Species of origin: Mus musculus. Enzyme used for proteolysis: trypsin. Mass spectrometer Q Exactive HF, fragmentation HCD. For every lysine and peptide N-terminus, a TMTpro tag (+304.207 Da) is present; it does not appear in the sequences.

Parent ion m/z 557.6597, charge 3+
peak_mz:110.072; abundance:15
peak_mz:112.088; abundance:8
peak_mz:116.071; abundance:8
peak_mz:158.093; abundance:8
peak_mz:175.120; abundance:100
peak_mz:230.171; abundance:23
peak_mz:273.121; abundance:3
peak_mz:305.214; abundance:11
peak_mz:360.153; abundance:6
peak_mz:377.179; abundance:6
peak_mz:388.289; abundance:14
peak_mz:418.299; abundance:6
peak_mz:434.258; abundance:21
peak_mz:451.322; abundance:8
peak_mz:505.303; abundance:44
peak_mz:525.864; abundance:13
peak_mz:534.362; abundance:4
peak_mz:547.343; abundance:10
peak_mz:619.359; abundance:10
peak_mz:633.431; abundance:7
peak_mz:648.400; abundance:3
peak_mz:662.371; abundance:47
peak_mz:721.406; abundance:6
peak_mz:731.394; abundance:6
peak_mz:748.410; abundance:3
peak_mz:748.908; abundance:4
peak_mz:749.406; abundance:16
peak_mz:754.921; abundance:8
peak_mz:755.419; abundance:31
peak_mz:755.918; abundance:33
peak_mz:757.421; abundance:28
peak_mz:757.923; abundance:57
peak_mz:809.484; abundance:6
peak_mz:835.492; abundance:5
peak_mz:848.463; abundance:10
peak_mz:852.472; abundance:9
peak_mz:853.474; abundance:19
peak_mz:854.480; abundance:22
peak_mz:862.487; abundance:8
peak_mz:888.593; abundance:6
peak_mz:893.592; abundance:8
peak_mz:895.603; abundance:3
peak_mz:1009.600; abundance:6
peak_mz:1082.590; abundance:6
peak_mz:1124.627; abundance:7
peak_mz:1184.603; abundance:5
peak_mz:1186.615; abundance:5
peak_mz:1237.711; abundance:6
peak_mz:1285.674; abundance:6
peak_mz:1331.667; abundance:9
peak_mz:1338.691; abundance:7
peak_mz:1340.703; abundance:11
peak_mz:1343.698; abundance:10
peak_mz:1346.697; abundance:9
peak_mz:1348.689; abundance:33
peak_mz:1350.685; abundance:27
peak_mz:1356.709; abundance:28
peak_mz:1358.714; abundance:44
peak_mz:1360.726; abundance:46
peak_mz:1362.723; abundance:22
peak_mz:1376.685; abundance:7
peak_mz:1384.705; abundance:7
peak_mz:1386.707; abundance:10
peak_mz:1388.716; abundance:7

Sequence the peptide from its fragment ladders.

Neutral precursor mass: 1669.957 Da, from m/z 557.6597 at charge 3+.

y ladder, starting at 19.018 for water plus a proton, read from the C-terminus:
y1 175.120: +156.102 = R
y3 377.179: +202.059 = a gap consistent with A + M, or C + V, or D + S
y4 809.484: +432.305 = K(+304.21)
y6 1009.600: +200.116 = a gap consistent with L/I + S, or T + V
y7 1124.627: +115.027 = D
y8 1237.711: +113.084 = L/I
From the final y ion to the full peptide (MH+): 433.25 = E with the terminal +304.21

In the b series, reading runs from the N-terminus and begins at a proton (1.007):
b1 434.258: +433.251 = E with the terminal +304.21
b2 547.343: +113.085 = L/I
b3 662.371: +115.028 = D
b4 749.406: +87.035 = S
b5 862.487: +113.081 = L/I

What the steps support is ELDSLK{202.059}R; they leave the rest open. L = Leu or Ile.

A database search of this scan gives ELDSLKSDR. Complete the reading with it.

Gap 202.059 -> SD (202.059)
Total: 1669.950 Da calculated, 1669.957 Da from the precursor.

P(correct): 0.99
Peaks accounted for: y1 (175.120), y3 (377.179), y4 (809.484), y6 (1009.600), y6²⁺ (505.303), y7 (1124.627), y8 (1237.711), y8²⁺ (619.359), b1 (434.258), b2 (547.343), b3 (662.371), b4 (749.406), b5 (862.487), y1-NH3 (158.093), y2-NH3 (273.121), y3-NH3 (360.153), b4-H2O (731.394), a4 (721.406), internal SLK (633.431), immonium R-NH3 (112.088), intact tag (305.214)